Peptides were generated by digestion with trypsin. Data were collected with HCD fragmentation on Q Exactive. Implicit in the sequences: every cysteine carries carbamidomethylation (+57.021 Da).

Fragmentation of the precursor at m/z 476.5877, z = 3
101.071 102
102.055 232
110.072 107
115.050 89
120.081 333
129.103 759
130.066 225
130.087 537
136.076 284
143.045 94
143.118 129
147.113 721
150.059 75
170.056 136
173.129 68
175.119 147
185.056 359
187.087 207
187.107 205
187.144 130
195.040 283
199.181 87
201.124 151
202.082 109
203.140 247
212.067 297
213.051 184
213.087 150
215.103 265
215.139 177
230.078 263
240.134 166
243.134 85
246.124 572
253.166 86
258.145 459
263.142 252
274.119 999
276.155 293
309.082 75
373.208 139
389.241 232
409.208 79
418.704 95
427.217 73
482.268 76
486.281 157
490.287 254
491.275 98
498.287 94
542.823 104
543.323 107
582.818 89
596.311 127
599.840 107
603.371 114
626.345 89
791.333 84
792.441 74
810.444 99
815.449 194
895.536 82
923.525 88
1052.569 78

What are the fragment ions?
y1 +K = 147.11, y2 +E = 276.16, y3 +L = 389.24, y4 +T = 490.29, y5 +L = 603.37, y7 +PD = 815.45, y8(2+) +R = 486.28, y9(2+) +L = 542.82, y10(2+) +N = 599.84, b2 +DN = 230.08, y1-18 = 129.10, y1-17 = 130.09, y2-18 = 258.15, y2-17(2+) = 130.07, b2-18 = 212.07, b2-17 = 213.05, a2 = 202.08, internal PDLT = 427.22, imm E = 102.06, y9(2+) isotope = 543.32

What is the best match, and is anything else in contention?
DNNLRPDLTLEK
Match probability: 0.99
Other possibilities: n/a

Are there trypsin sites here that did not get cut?
No missed cleavages.

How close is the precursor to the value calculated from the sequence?
A theoretical m/z of 476.5878 puts the error at -0.2 ppm.

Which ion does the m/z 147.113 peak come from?
The peak at m/z 147.113 is the ion y1, which here means the last residue (K), charge 1+.

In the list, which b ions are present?
b2.